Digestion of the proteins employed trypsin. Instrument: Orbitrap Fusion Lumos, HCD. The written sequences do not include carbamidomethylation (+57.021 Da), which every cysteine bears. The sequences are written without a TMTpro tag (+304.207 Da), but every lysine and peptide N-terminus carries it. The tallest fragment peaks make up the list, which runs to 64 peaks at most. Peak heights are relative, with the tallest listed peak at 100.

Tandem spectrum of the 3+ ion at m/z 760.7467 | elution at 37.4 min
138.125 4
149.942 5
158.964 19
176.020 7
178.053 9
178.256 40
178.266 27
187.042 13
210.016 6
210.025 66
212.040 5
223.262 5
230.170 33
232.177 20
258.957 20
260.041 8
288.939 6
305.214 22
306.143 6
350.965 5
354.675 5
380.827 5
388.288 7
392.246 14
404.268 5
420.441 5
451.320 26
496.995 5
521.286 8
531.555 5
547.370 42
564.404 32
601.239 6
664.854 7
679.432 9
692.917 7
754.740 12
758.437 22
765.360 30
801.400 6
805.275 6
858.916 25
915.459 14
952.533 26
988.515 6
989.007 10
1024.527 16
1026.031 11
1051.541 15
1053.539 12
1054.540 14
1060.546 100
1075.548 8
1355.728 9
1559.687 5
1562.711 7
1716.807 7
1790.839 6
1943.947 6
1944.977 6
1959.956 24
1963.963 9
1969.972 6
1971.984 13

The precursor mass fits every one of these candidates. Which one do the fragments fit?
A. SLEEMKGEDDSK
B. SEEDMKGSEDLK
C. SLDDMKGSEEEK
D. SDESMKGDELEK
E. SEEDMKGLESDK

Option B. Matched b and y ions per candidate: 3 for A, 14 for B, 4 for C, 3 for D and 9 for E.

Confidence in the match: confident, 99%
Marked peaks: 305.214 is tag ion, 392.246 is b1, 451.320 is y1, 521.286 is b2, 547.370 is y2-NH3, 564.404 is y2, 664.854 is b6²⁺, 679.432 is y3, 692.917 is y7²⁺, 754.740 is precursor-H2O³⁺, 758.437 is y8²⁺, 765.360 is b4, 801.400 is b9²⁺, 858.916 is b10²⁺, 915.459 is b11²⁺, 952.533 is y6, 1716.807 is b10